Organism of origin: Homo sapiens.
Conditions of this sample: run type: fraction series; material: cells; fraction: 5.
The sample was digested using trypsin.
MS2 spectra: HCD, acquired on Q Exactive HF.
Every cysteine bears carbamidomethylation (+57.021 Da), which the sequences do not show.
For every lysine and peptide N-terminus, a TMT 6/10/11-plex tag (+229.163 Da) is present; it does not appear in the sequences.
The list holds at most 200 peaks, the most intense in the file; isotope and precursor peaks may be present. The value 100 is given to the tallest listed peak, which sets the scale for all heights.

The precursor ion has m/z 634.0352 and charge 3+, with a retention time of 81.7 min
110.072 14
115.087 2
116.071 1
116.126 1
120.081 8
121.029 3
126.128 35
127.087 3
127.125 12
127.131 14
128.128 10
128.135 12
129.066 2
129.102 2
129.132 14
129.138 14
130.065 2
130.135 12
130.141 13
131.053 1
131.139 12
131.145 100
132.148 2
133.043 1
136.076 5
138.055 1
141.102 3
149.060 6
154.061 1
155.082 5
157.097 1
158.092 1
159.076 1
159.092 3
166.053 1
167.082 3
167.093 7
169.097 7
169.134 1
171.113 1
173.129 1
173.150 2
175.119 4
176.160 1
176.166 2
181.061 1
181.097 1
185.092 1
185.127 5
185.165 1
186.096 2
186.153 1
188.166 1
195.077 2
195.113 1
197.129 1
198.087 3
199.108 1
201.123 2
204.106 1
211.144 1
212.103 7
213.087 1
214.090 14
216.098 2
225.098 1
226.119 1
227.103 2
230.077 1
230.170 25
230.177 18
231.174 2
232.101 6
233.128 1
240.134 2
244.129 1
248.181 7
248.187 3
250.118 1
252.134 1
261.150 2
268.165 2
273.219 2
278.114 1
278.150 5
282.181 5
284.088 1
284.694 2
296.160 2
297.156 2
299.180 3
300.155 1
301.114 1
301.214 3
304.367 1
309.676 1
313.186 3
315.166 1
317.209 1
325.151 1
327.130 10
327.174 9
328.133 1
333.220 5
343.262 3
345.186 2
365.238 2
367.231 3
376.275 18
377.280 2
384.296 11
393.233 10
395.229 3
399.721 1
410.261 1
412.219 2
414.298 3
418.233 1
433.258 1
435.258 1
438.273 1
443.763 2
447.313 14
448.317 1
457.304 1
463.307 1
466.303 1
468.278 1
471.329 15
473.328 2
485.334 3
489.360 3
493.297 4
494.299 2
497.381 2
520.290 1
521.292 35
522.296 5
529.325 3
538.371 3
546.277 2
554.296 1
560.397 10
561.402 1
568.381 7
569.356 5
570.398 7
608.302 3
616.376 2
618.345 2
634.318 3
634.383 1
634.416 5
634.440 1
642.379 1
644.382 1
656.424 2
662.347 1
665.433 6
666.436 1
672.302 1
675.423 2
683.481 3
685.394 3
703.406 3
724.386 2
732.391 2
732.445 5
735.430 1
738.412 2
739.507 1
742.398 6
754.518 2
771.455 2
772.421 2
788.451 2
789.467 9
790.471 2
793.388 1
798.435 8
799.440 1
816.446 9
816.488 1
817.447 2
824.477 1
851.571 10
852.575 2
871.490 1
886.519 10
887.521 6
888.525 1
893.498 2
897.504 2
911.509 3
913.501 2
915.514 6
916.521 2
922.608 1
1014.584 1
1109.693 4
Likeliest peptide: YQPPTVVPGGDLAK, firm, 99%
Mods: only the fixed ones
Molecular formula: C82[13C]8H144N18[15N]2O24
Calculated mass: 1899.0871 Da
Precursor error: -1.8 ppm
Matched intensity: 55%
Measured neutral mass: 1899.084 Da
Termini: one end was not made by the enzyme
Order not shown by the fragments: P4-T5
Assigned peaks: 131.145 -> reporter, 126.128 -> reporter, 521.292 -> b2, 230.170 -> whole tag, 376.275 -> y1, 127.131 -> reporter, 129.132 -> reporter, 129.138 -> reporter, 447.313 -> y2, 130.141 -> reporter, 130.135 -> reporter, 127.125 -> reporter, 128.135 -> reporter, 131.139 -> reporter, 327.130 -> internal-PGGD, 886.519 -> y7, 560.397 -> y3, 393.233 -> b1, 128.128 -> reporter, 789.467 -> y6, 816.446 -> b5, 798.435 -> b5-18, 212.103 -> internal-PGG, 887.521 -> a6, 915.514 -> b6, 278.150 -> internal-PPT-18, 136.076 -> imm(Y), 522.296 -> b2 isotope, 732.445 -> y5, 493.297 -> y8(2+), 395.229 -> internal-PPTV, 916.521 -> b6 isotope, 443.763 -> y7(2+), 377.280 -> y1 isotope, 365.238 -> a1, 817.447 -> b5 isotope, 618.345 -> b3, 788.451 -> a5, 771.455 -> y6-18, 494.299 -> internal-PPTVV, 231.174 -> whole tag isotope, 790.471 -> y6 isotope, 296.160 -> internal-PPT, 897.504 -> b6-18, 132.148 -> reporter isotope, 675.423 -> y4, 799.440 -> b5-18 isotope, 1014.584 -> b7, 300.155 -> internal-DLA, 561.402 -> y3 isotope, 888.525 -> a6 isotope, 448.317 -> y2 isotope, 328.133 -> internal-PGGD isotope, 230.077 -> internal-GGD